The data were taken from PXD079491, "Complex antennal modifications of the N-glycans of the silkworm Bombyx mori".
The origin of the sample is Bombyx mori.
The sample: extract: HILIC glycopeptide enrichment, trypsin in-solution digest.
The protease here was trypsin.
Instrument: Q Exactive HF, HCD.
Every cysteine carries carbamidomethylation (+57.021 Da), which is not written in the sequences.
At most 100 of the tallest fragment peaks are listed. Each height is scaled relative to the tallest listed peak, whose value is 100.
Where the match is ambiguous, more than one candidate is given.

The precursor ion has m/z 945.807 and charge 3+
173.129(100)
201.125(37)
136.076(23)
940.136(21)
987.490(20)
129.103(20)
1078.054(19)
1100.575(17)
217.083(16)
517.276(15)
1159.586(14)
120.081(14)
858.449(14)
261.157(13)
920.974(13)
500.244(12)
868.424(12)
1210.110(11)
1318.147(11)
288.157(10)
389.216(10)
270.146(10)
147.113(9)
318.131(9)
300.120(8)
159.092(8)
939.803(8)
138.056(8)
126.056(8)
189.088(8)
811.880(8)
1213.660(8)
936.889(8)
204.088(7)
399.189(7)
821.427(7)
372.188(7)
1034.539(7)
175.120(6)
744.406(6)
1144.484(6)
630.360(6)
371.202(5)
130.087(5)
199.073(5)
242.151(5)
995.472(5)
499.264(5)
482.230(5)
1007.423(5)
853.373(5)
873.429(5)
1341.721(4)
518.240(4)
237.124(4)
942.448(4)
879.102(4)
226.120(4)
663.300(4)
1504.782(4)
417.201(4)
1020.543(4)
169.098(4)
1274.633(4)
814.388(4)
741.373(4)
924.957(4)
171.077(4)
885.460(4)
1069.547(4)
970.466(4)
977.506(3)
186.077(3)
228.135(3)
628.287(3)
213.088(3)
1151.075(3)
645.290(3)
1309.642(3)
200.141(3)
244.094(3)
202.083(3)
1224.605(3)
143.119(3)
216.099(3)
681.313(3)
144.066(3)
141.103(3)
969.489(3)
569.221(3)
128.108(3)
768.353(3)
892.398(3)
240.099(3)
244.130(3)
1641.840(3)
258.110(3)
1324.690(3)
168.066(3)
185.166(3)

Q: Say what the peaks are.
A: 173.129 [a2], 201.125 [b2], 136.076 [immonium Y], 940.136 [prec-NH3^3], 987.490 [y8], 129.103 [y1-H2O], 1078.054 [y18^2], 1100.575 [y9], 217.083 [internal SE], 517.276 [y4], 1159.586 [y19^2], 858.449 [y7], 261.157 [y2], 920.974 [y15^2], 868.424 [b15^2], 1210.110 [y20^2], 1318.147 [y22^2], 288.157 [b3], 389.216 [y3], 270.146 [b3-H2O], 147.113 [y1], 318.131 [internal SET], 300.120 [internal SET-H2O], 939.803 [prec-H2O^3], 189.088 [internal SE-CO], 811.880 [b14^2], 1213.660 [y10], 399.189 [b4-H2O], 821.427 [y13^2], 372.188 [y3-NH3], 1034.539 [y17^2], 744.406 [y6], 630.360 [y5], 130.087 [y1-NH3], 199.073 [internal SE-H2O], 242.151 [internal QI], 995.472 [b9], 499.264 [y4-H2O], 1341.721 [y11], 879.102 [y22^3], 663.300 [b6-H2O], 1504.782 [y12], 417.201 [b4], 1274.633 [y21^2], 924.957 [b16^2], 885.460 [y14^2], 1069.547 [y18-NH3^2], 970.466 [y8-NH3], 228.135 [internal NI], 1151.075 [b20-H2O^2], 1309.642 [y22-NH3^2], 200.141 [internal NI-CO], 244.094 [internal EN], 202.083 [internal SN], 216.099 [internal EN-CO], 681.313 [b6], 969.489 [y8-H2O], 768.353 [b7], 244.130 [y2-NH3], 1641.840 [y13], 1324.690 [y11-NH3]

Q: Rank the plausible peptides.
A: SLSETYSNIAQHYQIIENNIQQNK [very strong, 99%]